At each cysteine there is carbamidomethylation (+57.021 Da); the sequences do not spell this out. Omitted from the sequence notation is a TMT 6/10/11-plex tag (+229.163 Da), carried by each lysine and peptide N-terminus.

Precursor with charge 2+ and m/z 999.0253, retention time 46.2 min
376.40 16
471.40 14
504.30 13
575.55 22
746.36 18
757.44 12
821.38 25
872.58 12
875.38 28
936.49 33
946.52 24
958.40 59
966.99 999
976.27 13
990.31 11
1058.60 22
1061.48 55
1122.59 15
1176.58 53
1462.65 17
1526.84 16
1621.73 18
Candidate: QIFQEADDM[Oxidation]VAQK
Match probability: 99%
Runners-up: n/a
PTMs: oxidation on M9; Theoretical neutral mass: 1996.0341 Da; Error: +1.0 ppm; Bonds covered: 8 of 12; Protein match: Spectrin beta chain, erythrocytic (Sptb, P15508); Residues: 687-699; Precursor neutral mass: 1996.036 Da
Peak identities:
1061.48	b7
1176.58	b8
936.49	y6
875.38	b5
821.38	y5
946.52	b6
575.55	y3
376.40	y1
471.40	b2
504.30	y2

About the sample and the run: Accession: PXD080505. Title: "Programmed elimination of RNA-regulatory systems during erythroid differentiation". Organisms in this study: Homo sapiens and Mus musculus. Conditions of this sample: material: sorted blood reticulocytes; method: TMT multiplexed, SPS-MS3 with FAIMS; fraction: BPRP fraction 03. The proteins had been digested by trypsin. Spectra were acquired by CID fragmentation. Fragment m/z values are accurate only to about 0.5.